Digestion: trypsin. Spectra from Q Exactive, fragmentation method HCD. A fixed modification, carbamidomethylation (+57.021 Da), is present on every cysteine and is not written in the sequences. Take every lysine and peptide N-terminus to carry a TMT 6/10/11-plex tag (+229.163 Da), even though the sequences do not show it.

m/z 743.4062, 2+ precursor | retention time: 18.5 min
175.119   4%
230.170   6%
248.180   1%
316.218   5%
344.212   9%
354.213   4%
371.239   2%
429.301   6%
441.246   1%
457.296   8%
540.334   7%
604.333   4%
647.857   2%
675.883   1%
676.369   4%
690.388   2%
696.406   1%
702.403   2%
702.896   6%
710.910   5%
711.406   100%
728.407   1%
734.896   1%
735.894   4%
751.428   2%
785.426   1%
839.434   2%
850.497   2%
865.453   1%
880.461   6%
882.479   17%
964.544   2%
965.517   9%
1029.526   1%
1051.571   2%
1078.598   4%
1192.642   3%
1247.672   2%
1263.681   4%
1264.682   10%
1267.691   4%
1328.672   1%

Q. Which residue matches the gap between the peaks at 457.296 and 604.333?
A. Observed 147.037, residue mass 147.035, matched to methionine (M) with oxidation.

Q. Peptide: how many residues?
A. 12 amino acid residues.

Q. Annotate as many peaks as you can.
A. 175.119 y1 +R; 371.239 y3 +PV; 728.407 y7; 785.426 y8 +G; 882.479 y9 +P; 344.212 b1 +N; 457.296 b2 +L; 604.333 b3 +M[+15.9949]; 354.213 y3-NH3; 441.246 y4-NH3; 865.453 y9-NH3; 965.517 y10-CH4SO; 1078.598 y11-CH4SO; 540.334 b3-CH4SO; 751.428 b6-CH4SO; 850.497 b7-CH4SO; 964.544 b8-CH4SO; 1051.571 b9-CH4SO; 316.218 a1; 429.301 a2; 711.406 prec-CH4SO²⁺; 734.896 prec-NH3²⁺; 230.170 cleaved tag

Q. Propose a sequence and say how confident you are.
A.
1. NLM[+15.9949]PGGVNSPVR	99%

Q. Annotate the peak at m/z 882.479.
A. That's y9 at m/z 882.479, in other words the last 9 residues (PGGVNSPVR), charge 1+.

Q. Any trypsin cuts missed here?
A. Missed cleavages: none.